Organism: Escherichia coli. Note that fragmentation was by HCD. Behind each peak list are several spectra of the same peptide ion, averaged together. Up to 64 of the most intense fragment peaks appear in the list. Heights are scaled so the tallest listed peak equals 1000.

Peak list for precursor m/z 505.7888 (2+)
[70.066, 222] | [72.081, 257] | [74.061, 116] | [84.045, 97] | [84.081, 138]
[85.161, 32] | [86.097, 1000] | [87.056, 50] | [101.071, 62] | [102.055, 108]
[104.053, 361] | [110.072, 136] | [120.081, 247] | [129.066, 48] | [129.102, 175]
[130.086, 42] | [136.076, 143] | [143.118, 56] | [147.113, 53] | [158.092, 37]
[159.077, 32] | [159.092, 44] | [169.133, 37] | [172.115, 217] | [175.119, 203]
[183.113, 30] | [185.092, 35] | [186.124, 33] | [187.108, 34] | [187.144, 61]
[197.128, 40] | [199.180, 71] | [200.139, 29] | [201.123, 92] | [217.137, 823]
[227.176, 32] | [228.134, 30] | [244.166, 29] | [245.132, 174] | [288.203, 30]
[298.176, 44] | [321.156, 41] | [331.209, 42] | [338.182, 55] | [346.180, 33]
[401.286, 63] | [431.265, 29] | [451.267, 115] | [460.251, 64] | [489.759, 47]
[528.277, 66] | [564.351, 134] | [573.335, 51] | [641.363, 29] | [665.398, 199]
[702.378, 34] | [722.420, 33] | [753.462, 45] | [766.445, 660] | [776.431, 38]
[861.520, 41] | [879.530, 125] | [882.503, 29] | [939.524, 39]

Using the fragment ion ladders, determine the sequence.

The precursor at m/z 505.7888, charge 2+, has a neutral mass of 1009.563 Da.

From the C-terminus, the y series, with water plus one proton (19.018) as its origin:
y1 175.119: +156.101 = R
y2 338.182: +163.063 = Y
y3 451.267: +113.085 = L/I
y4 564.351: +113.084 = L/I
y5 665.398: +101.047 = T
y6 766.445: +101.047 = T
y7 879.530: +113.085 = L/I
Step from the last y ion to MH+: 131.04 = M

b series, read from the N-terminus, starting from a proton (1.007):
b2 245.132: +244.125 = a gap (could be F + P, or L/I + M, in either order)
b3 346.180: +101.048 = T

The matching sequence is MLTTLIYR, which has a calculated mass of 1009.563 Da. Telling L from I takes more than these masses.

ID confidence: 99%
Ion assignments:
- 175.119: y1
- 338.182: y2
- 451.267: y3
- 564.351: y4
- 665.398: y5
- 766.445: y6
- 879.530: y7
- 245.132: b2
- 346.180: b3
- 158.092: y1-NH3
- 321.156: y2-NH3
- 861.520: y7-H2O
- 431.265: y7-H2O 2+
- 217.137: a2
- 199.180: int LI-CO
- 227.176: int LI
- 74.061: imm. T
- 86.097: imm. L/I
- 104.053: imm. M
- 136.076: imm. Y